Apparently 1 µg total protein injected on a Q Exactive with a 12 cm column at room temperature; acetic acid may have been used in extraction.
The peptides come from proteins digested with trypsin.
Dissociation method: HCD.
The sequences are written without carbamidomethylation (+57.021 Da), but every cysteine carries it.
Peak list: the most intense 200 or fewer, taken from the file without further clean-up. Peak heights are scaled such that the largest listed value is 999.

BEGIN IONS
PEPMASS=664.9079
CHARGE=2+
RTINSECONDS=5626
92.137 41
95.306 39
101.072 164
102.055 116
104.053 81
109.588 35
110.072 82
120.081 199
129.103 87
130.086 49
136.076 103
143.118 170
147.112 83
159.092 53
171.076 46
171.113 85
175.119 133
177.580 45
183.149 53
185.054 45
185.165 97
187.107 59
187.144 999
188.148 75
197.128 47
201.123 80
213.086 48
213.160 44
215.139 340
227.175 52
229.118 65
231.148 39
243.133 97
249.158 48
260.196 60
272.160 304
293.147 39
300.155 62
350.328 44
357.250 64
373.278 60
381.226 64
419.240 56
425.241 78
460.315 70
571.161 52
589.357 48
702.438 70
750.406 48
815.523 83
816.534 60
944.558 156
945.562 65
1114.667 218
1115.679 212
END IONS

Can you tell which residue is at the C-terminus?
Lysine, symbol K.

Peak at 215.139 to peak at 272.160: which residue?
The spacing comes out at 57.021. That corresponds to glycine (G), residue mass 57.021.

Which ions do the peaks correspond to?
ion	m/z
a2	187.144
b2	215.139
b3	272.160
y10	1114.667
y10 isotope	1115.679
internal-LG-CO	143.118
y8	944.558
immonium E	102.055
internal-LE	243.133
y1-H2O	129.103
internal-LG	171.113
y7	815.523
y1	147.112
internal-SL	201.123
a2 isotope	188.148
y6	702.438
y4	460.315
y8 isotope	945.562
internal-GLE	300.155
y7 isotope	816.534
y2	260.196
y3	373.278
internal-LL	227.175
y1-NH3	130.086
y5	589.357
b2-H2O	197.128

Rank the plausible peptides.
TLGLELLESLLK - 0.99